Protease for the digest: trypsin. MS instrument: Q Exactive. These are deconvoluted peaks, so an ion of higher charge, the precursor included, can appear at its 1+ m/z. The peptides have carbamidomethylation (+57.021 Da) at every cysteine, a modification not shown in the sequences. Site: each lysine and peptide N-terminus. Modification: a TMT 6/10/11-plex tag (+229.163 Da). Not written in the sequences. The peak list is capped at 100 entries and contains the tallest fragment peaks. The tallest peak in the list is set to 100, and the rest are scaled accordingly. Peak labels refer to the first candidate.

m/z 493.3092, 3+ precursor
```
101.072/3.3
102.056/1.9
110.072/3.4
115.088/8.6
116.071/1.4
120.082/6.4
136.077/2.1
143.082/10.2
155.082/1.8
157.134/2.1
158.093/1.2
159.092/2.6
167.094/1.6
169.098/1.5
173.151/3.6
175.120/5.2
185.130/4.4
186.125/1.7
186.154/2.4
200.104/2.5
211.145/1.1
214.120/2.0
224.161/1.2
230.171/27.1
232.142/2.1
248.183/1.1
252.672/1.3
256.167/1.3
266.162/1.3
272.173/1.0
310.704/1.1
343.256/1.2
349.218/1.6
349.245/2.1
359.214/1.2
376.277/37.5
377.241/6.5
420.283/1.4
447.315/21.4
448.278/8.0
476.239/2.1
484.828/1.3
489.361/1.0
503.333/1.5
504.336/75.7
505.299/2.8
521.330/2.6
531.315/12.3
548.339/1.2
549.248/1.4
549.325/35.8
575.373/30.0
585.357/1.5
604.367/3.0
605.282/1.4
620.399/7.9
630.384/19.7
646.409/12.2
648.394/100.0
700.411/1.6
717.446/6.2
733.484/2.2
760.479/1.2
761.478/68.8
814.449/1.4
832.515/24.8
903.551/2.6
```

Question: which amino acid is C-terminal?
Lysine (K).

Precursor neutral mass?
Neutral mass: 1476.906 Da; formula: (m/z − 1.00728) × 3.

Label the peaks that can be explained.
  648.39 b4
  504.34 y3
  761.48 b5
  376.28 y1
  549.33 b3
  575.37 y4
  230.17 whole tag
  832.52 b6
  447.32 y2
  630.38 b4-H2O
  531.32 b3-H2O
  646.41 y5
  143.08 internal AA
  115.09 internal AA-CO
  448.28 b2
  620.40 a4
  377.24 b1
  120.08 Imm-F
  717.45 y6
  185.13 internal LA
  521.33 a3
  903.55 b7
  200.10 internal AAG
  733.48 a5
  157.13 internal LA-CO
  349.25 a1
  214.12 internal AAA
  420.28 a2
  252.67 y3²⁺
  256.17 internal LAA
  224.16 y2²⁺

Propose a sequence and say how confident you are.
1. FATVLAAAGAK - 0.99

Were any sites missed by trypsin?
Missed sites: 0.